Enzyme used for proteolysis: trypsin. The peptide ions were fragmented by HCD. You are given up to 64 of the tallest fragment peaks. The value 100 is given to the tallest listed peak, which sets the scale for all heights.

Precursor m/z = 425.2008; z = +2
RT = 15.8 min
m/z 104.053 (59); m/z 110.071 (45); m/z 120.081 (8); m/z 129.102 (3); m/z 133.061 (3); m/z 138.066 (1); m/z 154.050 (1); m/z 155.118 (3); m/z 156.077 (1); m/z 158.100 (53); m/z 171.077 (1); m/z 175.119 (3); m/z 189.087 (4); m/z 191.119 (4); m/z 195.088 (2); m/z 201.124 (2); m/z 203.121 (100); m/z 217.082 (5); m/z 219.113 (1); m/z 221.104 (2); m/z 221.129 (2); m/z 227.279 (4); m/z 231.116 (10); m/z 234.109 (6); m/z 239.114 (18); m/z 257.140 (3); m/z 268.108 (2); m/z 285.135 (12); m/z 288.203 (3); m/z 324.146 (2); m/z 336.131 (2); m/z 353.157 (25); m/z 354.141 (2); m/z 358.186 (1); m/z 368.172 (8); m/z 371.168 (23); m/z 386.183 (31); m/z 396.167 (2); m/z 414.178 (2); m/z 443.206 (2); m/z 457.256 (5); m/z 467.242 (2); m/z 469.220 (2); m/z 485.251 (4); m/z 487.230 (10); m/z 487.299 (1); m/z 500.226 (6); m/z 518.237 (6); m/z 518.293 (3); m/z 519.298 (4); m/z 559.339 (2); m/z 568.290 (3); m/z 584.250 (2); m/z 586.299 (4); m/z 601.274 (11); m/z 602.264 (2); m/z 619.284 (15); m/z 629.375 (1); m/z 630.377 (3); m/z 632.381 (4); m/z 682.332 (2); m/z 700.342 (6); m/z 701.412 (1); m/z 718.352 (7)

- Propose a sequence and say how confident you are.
  MVTFHTN - firm

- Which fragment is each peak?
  {"203.121": "a2", "104.053": "imm(M)", "110.071": "imm(H)", "386.183": "int(TFH)", "353.157": "y3-H2O", "371.168": "y3", "239.114": "int(HT)", "619.284": "y5", "285.135": "int(FH)", "601.274": "y5-H2O", "231.116": "b2", "487.230": "int(TFHT)", "120.081": "imm(F)", "368.172": "int(TFH-H2O)", "718.352": "y6", "700.342": "y6-H2O", "234.109": "y2", "518.237": "y4", "500.226": "y4-H2O", "217.082": "y2-NH3", "485.251": "int(VTFH)", "133.061": "y1", "257.140": "int(FH-CO)", "354.141": "y3-NH3", "221.104": "int(HT-H2O)", "602.264": "y5-NH3", "201.124": "int(VT)"}

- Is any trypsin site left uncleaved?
  Missed sites: 0.

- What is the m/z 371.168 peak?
  At m/z 371.168 the ion is y3, which denotes the last 3 residues (HTN), charge 1+.

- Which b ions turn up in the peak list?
  b2.